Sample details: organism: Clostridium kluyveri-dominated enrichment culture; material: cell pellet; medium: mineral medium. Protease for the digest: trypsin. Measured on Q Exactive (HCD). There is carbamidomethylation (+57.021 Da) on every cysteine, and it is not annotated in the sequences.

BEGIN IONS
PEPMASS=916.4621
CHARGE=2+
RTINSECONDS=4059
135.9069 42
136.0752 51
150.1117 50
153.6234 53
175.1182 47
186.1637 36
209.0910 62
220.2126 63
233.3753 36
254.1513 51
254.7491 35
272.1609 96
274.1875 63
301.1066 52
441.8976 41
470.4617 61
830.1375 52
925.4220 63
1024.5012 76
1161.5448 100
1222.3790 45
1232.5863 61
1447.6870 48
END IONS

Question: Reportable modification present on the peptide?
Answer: No.

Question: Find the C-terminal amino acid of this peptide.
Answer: That is arginine (R).

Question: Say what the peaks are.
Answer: 175.1182 y1, 274.1875 y2, 925.4220 y7, 1024.5012 y8, 1161.5448 y9, 1232.5863 y10, 1447.6870 y12, 272.1609 b3, 254.1513 b3-H2O, 136.0752 imm. Y

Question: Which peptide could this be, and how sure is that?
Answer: {"GITINTAHVEYETEVR": "99%"}

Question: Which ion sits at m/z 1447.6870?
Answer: For m/z 1447.6870, the assignment is y12: the last 12 residues (NTAHVEYETEVR), charge 1+.